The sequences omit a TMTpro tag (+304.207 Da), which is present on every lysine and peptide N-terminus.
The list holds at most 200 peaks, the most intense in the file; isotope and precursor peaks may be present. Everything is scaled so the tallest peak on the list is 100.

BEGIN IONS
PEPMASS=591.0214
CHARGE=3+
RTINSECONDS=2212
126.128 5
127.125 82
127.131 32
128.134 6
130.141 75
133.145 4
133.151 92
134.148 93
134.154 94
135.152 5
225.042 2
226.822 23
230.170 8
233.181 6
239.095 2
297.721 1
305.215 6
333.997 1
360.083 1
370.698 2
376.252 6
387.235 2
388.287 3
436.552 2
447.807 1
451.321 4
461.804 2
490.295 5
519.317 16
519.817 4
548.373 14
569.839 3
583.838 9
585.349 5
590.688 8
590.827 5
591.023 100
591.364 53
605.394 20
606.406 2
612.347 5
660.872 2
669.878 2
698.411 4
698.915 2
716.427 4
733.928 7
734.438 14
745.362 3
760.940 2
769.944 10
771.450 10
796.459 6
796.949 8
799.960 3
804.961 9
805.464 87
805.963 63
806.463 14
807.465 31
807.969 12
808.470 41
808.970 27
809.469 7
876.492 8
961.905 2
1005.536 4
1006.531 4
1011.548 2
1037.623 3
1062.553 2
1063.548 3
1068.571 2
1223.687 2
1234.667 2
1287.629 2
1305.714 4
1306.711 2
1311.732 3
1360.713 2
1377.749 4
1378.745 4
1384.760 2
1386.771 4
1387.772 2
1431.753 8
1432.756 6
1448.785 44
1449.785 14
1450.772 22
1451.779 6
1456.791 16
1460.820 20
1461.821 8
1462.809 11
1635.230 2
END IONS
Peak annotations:
451.321 y1
548.373 y2
605.394 y3
734.438 y4
698.411 y7 2+
376.252 b1
490.295 b2
461.804 b3 2+
1037.623 b4
519.317 b4 2+
583.838 b5 2+
1223.687 b6
612.347 b6 2+
660.872 b7 2+
716.427 y4-H2O
585.349 prec-NH3 3+
591.023 prec 3+
305.215 whole tag
126.128 reporter ion
127.125 reporter ion
127.131 reporter ion
128.134 reporter ion
130.141 reporter ion
133.145 reporter ion
133.151 reporter ion
134.148 reporter ion
134.154 reporter ion
135.152 reporter ion
519.817 b4 2+ M+1
698.915 y7 2+ M+1
ID: ANKDEGPK
Est. probability: 0.99
Formula: C59[13C]21H134N14[15N]6O23
Calculated monoisotopic mass: 1770.0457 Da
Backbone bonds with an ion: 7 of 7
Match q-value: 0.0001
Neutral mass: 1770.042 Da
Order not fixed by the main ion series: none

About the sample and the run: Proteins were cut into peptides with trypsin. Run on Orbitrap Fusion Lumos.